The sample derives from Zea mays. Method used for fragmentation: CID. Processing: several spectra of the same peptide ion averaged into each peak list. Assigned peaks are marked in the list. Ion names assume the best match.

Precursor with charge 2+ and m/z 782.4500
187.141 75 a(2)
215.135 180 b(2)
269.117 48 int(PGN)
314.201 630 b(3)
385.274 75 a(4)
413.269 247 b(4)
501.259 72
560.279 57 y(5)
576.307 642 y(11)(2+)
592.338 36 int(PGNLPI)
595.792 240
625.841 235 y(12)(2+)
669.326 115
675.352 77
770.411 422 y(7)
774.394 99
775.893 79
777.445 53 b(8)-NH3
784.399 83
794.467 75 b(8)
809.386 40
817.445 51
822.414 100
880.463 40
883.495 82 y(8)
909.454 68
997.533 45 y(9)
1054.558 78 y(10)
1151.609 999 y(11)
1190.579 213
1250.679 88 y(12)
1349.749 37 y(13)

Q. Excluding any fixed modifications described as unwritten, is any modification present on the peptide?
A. Yes. Modification list: carbamidomethylation on C12.

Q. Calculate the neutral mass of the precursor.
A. Subtract 1.00728 from the m/z and multiply the result by 2: 1562.885 Da.

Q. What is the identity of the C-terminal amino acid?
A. That is lysine (K).

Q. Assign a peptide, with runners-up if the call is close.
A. TLVVPGNLPIGC[Carbamidomethyl]VPK
How sure: 0.99